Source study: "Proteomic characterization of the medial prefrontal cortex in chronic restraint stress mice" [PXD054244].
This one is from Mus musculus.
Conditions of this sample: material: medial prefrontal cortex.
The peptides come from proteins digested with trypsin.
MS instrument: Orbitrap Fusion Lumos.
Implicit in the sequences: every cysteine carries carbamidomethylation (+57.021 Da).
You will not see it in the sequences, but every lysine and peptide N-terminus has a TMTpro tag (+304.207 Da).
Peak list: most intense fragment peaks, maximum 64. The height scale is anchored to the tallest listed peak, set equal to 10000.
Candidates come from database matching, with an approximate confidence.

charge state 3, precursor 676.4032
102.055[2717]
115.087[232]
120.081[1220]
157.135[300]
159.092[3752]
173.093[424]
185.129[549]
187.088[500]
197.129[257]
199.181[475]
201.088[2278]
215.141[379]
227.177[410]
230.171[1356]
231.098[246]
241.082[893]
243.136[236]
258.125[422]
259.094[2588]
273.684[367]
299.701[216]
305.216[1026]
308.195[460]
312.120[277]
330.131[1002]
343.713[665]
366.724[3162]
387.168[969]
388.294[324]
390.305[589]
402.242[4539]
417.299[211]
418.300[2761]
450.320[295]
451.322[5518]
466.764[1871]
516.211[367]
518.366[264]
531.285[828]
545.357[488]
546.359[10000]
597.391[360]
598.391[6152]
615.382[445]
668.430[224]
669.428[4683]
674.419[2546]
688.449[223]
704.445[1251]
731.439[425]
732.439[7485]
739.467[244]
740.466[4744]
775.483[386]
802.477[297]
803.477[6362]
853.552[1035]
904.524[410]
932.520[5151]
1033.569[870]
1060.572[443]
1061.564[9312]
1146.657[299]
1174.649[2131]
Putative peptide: IQWAEELIAAFK
Conf.: 99%
Other candidates: none in contention
Molecular formula: C84[13C]14H153N17[15N]4O24
Calculated monoisotopic mass: 2026.1748 Da
Bond coverage: 11 of 11
Measured neutral mass: 2026.188 Da
Identified fragments: imm(E) = 102.055, imm(F) = 120.081, int IA-CO = 157.135, imm(W) = 159.092, int AE-CO = 173.093, int IA = 185.129, int LI-CO = 199.181, int AE = 201.088, int EL-CO = 215.141, int LI = 227.177, int EE-CO = 231.098, int EE-H2O = 241.082, int EL = 243.136, int WA = 258.125, int EE = 259.094, y2 2+ = 299.701, cleaved tag = 305.216, int AEE-H2O = 312.120, int AEE = 330.131, int WAE = 387.168, a1 = 390.305, b1 = 418.300, y1 = 451.322, int WAEE = 516.211, a2 = 518.366, b2 = 546.359, y2 = 598.391, y3 = 669.428, a3 = 704.445, b3 = 732.439, y4 = 740.466, a4 = 775.483, b4 = 803.477, y5 = 853.552, a5 = 904.524, b5 = 932.520, a6 = 1033.569, b6 = 1061.564, a7 = 1146.657, b7 = 1174.649